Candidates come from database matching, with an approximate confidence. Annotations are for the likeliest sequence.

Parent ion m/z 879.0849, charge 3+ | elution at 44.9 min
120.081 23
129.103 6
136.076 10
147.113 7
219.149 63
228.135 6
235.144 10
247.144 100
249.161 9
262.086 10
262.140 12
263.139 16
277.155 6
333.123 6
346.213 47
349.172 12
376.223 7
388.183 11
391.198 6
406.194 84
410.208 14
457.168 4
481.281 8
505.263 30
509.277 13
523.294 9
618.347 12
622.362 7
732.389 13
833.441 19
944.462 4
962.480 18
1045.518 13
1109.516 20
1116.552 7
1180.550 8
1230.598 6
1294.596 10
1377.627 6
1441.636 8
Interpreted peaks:
147.113 → y1
262.140 → y2
349.172 → y3
406.194 → y4
505.263 → y5
618.347 → y6
732.389 → y7
833.441 → y8
962.480 → y9
1109.516 → y10
1180.550 → y11
1294.596 → y12
1441.636 → y13
247.144 → b2
346.213 → b3
509.277 → b4
622.362 → b5
129.103 → y1-H2O
388.183 → y4-H2O
944.462 → y9-H2O
1045.518 → y10-CH4SO
1116.552 → y11-CH4SO
1230.598 → y12-CH4SO
1377.627 → y13-CH4SO
219.149 → a2
481.281 → a4
228.135 → int. IN
235.144 → int. VY-CO
249.161 → int. YI-CO
262.086 → int. M[Oxidation]N
263.139 → int. VY
277.155 → int. YI
333.123 → int. M[Oxidation]NA
376.223 → int. VYI
391.198 → int. YIN
410.208 → int. FVY
523.294 → int. FVYI
120.081 → imm F
136.076 → imm Y
Proposed peptide: VFVYINSGSGAVM[Oxidation]NAM[Oxidation]ETNLVGSDK [0.99]
Elemental formula: C112H179N29O40S2; Precursor error: +0.9 ppm; Matched intensity: 99%; Bonds covered: 17 of 24; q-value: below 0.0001; Protein's organism: Homo sapiens

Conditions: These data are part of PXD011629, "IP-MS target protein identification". Experimental condition: material: SDS-PAGE gel band of immunoprecipitate; treatment: immunoprecipitation with monoclonal antibody; extract: antibody pull-down, in-gel digest. The digesting enzyme was trypsin. Acquired with HCD fragmentation.